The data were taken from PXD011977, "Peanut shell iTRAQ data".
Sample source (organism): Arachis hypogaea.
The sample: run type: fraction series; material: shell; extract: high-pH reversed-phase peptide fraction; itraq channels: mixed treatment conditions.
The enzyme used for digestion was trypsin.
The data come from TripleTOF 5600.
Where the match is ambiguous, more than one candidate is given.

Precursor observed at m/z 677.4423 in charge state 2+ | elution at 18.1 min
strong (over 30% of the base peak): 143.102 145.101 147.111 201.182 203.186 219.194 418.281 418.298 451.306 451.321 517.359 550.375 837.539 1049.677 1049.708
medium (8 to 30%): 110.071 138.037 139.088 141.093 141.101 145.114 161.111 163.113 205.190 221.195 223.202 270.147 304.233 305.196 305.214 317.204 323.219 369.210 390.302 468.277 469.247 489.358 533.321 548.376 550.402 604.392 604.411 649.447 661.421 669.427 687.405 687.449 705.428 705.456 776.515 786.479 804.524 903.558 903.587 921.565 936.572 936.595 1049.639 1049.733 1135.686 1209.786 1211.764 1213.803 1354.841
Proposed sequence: (+304.21)-LVSTVVK(+304.21)
Estimated confidence: more likely than not
Other possibilities: (+304.21)-IVSTVVK(+304.21), less likely
Leucine and isoleucine cannot be told apart here.
Observed mass: 1352.870 Da
Peak assignments under the best match: y1 451.321, y3 649.447, y5 837.539, y6 936.595, b1 418.298, b2 517.359, b3 604.392, b4 705.456, b5 804.524, b6 903.587, a1 390.302, whole tag 305.214